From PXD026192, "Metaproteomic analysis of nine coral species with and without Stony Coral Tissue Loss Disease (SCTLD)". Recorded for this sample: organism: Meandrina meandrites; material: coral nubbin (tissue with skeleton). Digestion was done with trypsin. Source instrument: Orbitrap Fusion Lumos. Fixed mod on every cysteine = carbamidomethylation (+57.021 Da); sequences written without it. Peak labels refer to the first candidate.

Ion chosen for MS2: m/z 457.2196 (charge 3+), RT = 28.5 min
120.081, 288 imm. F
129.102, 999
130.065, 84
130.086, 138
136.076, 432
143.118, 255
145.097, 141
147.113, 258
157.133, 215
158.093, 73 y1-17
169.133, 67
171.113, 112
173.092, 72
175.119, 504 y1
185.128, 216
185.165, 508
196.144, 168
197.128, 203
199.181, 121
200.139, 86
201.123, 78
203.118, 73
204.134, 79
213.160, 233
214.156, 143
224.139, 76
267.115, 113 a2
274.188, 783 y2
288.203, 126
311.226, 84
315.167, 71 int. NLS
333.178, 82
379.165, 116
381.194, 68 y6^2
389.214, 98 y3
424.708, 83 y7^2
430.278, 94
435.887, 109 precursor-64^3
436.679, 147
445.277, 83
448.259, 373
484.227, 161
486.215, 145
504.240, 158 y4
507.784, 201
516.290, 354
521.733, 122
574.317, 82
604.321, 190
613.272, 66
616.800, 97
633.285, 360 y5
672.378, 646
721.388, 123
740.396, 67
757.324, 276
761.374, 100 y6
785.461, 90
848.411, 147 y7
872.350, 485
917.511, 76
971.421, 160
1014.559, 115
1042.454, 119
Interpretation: M(+15.99)FNLSKEDDVR
Posterior probability: 99%
Elemental formula: C57H92N16O21S; Precursor mass error: +1.9 ppm; Bonds covered: 7 of 10; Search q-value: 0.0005; Measured neutral mass: 1368.637 Da; Residues the ladder does not order: M1-L4